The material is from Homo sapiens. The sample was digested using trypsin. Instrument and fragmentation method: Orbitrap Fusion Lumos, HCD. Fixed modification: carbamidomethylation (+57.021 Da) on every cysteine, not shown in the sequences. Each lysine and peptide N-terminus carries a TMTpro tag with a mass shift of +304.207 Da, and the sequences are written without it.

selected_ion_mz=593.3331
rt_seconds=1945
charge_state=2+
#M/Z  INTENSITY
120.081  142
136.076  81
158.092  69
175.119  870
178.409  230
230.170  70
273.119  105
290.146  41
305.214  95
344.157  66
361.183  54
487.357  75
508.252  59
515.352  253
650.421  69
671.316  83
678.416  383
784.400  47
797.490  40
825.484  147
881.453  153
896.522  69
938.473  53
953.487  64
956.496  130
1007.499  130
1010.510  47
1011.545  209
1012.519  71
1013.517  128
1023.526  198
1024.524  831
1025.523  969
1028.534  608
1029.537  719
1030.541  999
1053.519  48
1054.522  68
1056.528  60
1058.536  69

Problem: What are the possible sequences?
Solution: PLYFADR, probability 0.99

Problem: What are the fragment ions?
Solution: 175.119 (y1); 290.146 (y2); 361.183 (y3); 508.252 (y4); 671.316 (y5); 784.400 (y6); 515.352 (b2); 678.416 (b3); 825.484 (b4); 896.522 (b5); 1011.545 (b6); 158.092 (y1-NH3); 273.119 (y2-NH3); 344.157 (y3-NH3); 487.357 (a2); 650.421 (a3); 797.490 (a4); 120.081 (immonium F); 136.076 (immonium Y); 305.214 (cleaved tag)

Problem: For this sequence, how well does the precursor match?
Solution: Theoretical m/z = 593.3330, thus error = +0.2 ppm.

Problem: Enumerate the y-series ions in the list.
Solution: y1, y2, y3, y4, y5 and y6.

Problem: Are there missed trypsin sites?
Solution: No missed cleavages.

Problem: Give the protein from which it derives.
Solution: Annexin A2 (ANXA2, P07355), residues 267 to 273.